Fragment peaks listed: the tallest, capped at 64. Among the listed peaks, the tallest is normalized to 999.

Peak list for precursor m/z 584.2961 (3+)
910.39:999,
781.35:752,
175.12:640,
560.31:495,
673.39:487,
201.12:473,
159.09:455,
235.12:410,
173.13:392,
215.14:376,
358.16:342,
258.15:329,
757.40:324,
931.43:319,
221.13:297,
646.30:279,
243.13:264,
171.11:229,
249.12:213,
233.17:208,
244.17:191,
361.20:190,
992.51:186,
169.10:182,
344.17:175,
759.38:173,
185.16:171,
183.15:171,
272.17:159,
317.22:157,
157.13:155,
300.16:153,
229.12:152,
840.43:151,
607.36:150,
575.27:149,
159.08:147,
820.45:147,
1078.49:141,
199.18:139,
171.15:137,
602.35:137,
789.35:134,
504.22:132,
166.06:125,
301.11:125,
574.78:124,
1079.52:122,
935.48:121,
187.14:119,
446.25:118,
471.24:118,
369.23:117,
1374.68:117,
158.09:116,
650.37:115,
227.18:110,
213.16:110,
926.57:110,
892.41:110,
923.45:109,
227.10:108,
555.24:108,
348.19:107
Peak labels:
- 317.22: y3
- 446.25: y4
- 560.31: y5
- 673.39: y6
- 820.45: y7
- 935.48: y8
- 992.51: y9
- 1374.68: y13
- 840.43: y16(2+)
- 646.30: b7
- 759.38: b8
- 931.43: b10
- 1078.49: b11
- 300.16: internal EGL
- 301.11: internal NEG
- 504.22: internal PHPGD
- 555.24: internal PGDIGD
First choice: AAPHPGDIGDFINEGLK
Certainty: 99%
Modifications: none; Chemical formula: C78H119N21O25; Theoretical neutral mass: 1749.8686 Da; Mass error: -1.2 ppm; Intensity explained: 24%; Bond coverage: 10 of 16; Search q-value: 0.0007; Protein: Cadherin-2 (Cdh2, P15116); Residues: 825-841; Neutral mass: 1749.866 Da; Peptide ends: one end was not made by the enzyme; Residues the ladder does not order: A2-H4, P5-D7, G15-K17

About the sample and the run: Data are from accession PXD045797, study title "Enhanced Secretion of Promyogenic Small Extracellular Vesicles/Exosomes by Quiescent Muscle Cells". organism=Mus musculus. Digest: trypsin. Instrument: Orbitrap Exploris 240; fragmentation: HCD.